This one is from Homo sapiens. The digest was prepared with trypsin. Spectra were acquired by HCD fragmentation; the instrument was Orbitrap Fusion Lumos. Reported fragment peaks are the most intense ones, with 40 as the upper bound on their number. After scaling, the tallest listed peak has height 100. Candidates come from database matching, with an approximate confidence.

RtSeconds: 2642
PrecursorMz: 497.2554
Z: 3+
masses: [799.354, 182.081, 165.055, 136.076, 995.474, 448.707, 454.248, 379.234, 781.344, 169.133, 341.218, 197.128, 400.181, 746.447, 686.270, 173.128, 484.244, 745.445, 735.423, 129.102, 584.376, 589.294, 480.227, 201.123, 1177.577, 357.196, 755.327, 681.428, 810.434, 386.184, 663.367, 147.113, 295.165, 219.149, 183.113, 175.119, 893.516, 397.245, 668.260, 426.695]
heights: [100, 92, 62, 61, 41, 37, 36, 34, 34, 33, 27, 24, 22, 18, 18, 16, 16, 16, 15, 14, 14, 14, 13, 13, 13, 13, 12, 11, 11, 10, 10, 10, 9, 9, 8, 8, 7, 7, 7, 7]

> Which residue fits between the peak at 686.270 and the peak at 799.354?
The separation is 113.084, consistent with leucine or isoleucine (L/I) at residue mass 113.084.

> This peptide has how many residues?
The peptide is 12 residues long.

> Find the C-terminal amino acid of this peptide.
Tyrosine, symbol Y.

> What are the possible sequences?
{"M[Oxidation]YHHTIPVISLY": "85%", "MYH[Oxidation]HTIPVISLY": "5%", "MYHH[Oxidation]TIPVISLY": "5%"}

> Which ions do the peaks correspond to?
y1 (182.081), y2 (295.165), b5 (686.270), b6 (799.354), b6^2 (400.181), b7^2 (448.707), b8 (995.474), b5-H2O (668.260), b6-H2O (781.344), b10-H2O (1177.577), b10-H2O^2 (589.294), internal PV-CO (169.133), internal IS-CO (173.128), internal IS-H2O (183.113), internal PV (197.128), internal IS (201.123), internal PVIS (397.245), imm(Y) (136.076)